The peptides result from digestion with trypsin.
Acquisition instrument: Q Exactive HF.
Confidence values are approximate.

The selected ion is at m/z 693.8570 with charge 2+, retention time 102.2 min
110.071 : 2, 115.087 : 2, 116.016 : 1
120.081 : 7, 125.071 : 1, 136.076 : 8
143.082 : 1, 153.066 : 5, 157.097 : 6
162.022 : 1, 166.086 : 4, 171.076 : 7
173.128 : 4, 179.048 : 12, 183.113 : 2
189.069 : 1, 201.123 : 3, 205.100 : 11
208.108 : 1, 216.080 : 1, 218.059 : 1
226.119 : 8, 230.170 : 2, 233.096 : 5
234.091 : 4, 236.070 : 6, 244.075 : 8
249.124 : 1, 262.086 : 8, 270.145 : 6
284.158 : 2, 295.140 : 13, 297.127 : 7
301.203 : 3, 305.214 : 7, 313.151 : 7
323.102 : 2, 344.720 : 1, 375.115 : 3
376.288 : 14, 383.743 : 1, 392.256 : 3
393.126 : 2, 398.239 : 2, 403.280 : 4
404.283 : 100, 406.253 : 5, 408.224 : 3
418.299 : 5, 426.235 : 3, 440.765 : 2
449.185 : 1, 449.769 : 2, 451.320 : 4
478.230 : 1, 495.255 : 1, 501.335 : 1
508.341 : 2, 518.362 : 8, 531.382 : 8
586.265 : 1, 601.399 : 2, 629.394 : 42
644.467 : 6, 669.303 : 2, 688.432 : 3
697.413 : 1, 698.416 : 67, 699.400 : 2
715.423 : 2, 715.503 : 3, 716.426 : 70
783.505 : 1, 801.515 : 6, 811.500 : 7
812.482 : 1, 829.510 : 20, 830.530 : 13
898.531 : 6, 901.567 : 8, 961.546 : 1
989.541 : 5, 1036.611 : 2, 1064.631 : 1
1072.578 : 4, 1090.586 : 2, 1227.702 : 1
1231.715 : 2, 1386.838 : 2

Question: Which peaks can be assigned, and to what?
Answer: {"404.28": "b1", "716.43": "b4", "698.42": "b4-H2O", "629.39": "b3", "829.51": "b5", "376.29": "a1", "295.14": "int. PQS-H2O", "205.10": "int. TM-CO", "226.12": "int. PQ", "262.09": "int. C[+57.0215]T", "244.08": "int. C[+57.0215]T-H2O", "120.08": "Imm-F", "313.15": "int. PQS", "297.13": "y2", "811.50": "b5-H2O", "305.21": "tag ion", "801.52": "a5", "233.10": "int. TM", "989.54": "b6", "173.13": "int. SI-CO", "234.09": "int. C[+57.0215]T-CO", "166.09": "y1", "1072.58": "b7-H2O", "375.12": "int. C[+57.0215]TM-H2O", "688.43": "a4", "426.24": "int. PQSI", "201.12": "int. SI", "699.40": "b4-NH3", "601.40": "a3", "393.13": "int. C[+57.0215]TM", "183.11": "int. SI-H2O", "1090.59": "b7", "961.55": "a6", "501.34": "b2", "586.27": "int. PQSIC[+57.0215]", "812.48": "b5-NH3"}

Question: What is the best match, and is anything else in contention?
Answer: [+304.2071]-VPQSIC[+57.0215]TMF (very high)

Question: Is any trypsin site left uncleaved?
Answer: None present.